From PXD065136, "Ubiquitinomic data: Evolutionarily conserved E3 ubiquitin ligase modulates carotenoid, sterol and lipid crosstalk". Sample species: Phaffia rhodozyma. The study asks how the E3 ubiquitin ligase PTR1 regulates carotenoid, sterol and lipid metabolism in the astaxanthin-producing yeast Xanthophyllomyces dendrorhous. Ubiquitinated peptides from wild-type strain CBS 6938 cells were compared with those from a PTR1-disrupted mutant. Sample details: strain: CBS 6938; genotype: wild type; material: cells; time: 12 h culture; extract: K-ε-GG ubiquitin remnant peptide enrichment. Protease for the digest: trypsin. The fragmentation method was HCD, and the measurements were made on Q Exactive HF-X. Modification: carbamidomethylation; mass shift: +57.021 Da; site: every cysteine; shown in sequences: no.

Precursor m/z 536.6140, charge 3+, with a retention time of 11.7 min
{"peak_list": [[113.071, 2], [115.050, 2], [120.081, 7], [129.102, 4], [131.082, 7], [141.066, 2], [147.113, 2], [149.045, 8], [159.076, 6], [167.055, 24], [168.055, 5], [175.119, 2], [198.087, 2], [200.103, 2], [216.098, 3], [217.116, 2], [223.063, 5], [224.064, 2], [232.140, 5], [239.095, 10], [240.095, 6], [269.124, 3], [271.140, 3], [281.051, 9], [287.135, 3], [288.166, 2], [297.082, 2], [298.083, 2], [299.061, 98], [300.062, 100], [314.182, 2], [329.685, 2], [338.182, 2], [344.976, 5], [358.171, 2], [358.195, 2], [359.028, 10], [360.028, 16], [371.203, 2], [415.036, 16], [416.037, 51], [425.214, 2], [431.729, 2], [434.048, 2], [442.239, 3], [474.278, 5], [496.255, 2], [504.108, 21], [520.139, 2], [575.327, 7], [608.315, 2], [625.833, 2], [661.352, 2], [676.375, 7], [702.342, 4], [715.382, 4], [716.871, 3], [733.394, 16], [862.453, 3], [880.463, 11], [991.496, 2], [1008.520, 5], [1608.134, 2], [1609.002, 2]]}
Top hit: ASQAK(+114.04)QFGTTK(+114.04)GR
Est. probability: 90%
Chemical formula: C66H110N24O23
Mass error: +1.6 ppm
Intensity explained: 21%
Backbone bonds with an ion: 11 of 12
From protein: 60s ribosomal protein l17 l23 (A0A0F7SFQ5)
Organism: Phaffia rhodozyma
Observed mass: 1606.820 Da
Order taken from the database: A1-S2
Marked peaks:
imm(F)	120.081
a2+	131.082
b2-H2O+	141.066
b2+	159.076
y1+	175.119
y2+	232.140
b3-H2O+	269.124
b3+	287.135
y4++	288.166
y5-H2O++	329.685
b4+	358.171
y6-H2O++	358.195
y7-H2O++	431.729
int. QAK(+114.04)	442.239
y3+	474.278
y8-NH3++	496.255
y4+	575.327
y9++	625.833
y10++	661.352
y5+	676.375
y6-H2O+	715.382
y11-NH3++	716.871
y6+	733.394
y7-H2O+	862.453
y7+	880.463
y8-NH3+	991.496
y8+	1008.520